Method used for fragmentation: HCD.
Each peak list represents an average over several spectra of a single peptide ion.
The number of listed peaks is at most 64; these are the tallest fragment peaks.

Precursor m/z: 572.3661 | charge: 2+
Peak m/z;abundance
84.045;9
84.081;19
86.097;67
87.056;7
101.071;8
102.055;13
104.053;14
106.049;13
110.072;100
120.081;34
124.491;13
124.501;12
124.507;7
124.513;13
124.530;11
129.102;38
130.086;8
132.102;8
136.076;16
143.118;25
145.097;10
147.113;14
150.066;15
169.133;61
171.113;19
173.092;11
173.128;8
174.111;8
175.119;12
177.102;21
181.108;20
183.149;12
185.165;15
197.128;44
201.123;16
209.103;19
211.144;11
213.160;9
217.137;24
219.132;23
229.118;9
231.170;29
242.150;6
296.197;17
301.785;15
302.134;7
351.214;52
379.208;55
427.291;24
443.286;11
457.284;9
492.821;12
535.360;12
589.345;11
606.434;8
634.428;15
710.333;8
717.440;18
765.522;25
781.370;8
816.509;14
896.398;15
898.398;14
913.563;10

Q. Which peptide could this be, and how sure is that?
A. GLAHPLKPVVL [0.99]

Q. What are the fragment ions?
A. 84.081 immonium K-NH3, 86.097 immonium L/I, 110.072 immonium H, 132.102 y1, 143.118 a2, 171.113 b2, 213.160 y2-H2O, 231.170 y2, 242.150 b3, 296.197 internal PVV, 351.214 a4, 379.208 b4, 427.291 y4, 457.284 b9++, 535.360 internal PLKPV, 589.345 b6, 634.428 internal PLKPVV, 717.440 b7, 765.522 y7, 913.563 b9

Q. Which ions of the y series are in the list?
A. y1, y2, y4 and y7.

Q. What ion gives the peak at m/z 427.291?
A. At m/z 427.291 the ion is y4, which denotes the last 4 residues (PVVL), charge 1+.

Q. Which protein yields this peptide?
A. RNA-binding protein YhbY (yhbY, P0AGK4), residues 13 to 23.